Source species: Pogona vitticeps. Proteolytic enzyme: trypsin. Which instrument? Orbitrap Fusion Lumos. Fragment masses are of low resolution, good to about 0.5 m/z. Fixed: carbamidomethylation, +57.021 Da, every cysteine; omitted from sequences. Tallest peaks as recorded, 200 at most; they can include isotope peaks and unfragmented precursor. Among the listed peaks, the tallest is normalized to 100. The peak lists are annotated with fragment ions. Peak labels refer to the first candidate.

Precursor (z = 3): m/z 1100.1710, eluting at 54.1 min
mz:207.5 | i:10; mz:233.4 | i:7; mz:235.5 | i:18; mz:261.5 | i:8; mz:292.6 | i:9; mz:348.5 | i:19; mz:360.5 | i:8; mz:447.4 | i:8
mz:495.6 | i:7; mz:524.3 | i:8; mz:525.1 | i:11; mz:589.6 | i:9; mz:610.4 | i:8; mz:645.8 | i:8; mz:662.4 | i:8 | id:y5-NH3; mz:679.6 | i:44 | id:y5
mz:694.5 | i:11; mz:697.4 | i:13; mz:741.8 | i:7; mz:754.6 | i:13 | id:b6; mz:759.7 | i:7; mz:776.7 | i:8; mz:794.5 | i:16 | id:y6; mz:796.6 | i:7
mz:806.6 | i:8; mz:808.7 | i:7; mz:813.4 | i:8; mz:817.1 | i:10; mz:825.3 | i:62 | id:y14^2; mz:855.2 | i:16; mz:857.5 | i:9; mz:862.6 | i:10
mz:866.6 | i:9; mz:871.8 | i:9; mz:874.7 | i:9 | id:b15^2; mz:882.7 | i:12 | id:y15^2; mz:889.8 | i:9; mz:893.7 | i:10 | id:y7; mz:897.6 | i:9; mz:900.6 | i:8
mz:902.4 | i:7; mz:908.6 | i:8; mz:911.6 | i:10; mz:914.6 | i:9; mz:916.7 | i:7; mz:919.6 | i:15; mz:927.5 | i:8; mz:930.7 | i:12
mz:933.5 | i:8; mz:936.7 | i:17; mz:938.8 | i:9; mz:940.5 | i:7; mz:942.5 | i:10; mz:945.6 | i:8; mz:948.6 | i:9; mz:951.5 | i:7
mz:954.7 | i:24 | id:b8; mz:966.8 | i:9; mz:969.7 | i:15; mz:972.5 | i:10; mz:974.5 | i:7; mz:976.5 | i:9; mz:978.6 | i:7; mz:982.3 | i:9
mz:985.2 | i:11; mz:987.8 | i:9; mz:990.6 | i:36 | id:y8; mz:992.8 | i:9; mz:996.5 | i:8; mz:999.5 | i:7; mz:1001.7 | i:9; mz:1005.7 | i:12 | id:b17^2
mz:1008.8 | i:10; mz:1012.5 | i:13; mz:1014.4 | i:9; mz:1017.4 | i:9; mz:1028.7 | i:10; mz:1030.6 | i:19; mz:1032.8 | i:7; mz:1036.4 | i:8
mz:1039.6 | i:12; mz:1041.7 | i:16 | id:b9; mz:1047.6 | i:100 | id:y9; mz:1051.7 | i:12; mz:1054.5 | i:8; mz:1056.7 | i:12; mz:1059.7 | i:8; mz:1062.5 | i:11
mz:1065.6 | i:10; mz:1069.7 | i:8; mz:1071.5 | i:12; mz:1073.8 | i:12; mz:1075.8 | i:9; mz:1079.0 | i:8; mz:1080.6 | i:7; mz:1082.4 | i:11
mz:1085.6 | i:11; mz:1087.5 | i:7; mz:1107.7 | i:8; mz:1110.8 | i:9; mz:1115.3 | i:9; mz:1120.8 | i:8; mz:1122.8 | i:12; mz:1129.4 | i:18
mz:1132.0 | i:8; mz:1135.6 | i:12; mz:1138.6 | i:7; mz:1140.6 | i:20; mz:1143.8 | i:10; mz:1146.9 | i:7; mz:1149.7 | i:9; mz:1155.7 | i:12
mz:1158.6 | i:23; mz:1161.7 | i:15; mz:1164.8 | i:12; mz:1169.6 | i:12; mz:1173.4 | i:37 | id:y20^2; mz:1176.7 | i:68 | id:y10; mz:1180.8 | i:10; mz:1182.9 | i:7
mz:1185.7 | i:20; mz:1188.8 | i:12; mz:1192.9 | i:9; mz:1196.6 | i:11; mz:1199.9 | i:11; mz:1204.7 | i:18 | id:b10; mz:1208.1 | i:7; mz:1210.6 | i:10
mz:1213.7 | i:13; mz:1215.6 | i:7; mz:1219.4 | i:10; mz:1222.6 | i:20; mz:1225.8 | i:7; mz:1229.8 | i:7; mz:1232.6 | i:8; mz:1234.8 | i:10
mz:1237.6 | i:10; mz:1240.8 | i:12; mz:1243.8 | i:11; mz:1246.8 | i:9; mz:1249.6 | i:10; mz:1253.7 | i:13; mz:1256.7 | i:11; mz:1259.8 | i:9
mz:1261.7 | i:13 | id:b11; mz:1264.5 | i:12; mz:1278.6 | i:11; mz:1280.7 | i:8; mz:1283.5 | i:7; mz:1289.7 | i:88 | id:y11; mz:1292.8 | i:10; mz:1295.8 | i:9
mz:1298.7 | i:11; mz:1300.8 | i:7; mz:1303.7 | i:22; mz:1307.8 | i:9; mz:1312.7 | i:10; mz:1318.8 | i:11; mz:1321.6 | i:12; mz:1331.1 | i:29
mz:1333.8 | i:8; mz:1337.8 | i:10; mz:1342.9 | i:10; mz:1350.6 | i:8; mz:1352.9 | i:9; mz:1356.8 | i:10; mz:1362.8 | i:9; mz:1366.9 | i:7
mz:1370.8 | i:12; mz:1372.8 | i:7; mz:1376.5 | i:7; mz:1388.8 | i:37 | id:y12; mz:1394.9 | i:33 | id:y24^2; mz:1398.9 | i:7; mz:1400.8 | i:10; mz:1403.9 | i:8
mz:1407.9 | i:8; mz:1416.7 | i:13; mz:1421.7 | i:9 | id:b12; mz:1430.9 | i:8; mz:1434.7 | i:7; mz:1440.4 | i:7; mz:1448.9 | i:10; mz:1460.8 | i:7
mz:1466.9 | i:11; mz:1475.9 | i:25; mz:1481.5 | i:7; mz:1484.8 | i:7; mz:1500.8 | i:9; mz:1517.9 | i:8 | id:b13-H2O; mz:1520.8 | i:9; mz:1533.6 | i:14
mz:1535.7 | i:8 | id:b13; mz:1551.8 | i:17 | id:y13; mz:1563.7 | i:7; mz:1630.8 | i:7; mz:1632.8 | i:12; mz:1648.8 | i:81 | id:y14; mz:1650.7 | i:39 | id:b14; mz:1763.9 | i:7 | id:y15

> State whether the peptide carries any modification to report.
No, none.

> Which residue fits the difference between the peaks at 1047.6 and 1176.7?
The gap is 129.1, which matches glutamate (E), residue mass 129.0.

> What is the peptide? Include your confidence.
SFIYKDTVSYGCNDPYVLEGPVDSRCEK (confidence 0.99)

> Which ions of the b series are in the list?
b6, b8, b9, b10, b11, b12, b13, b14, b15 and b17.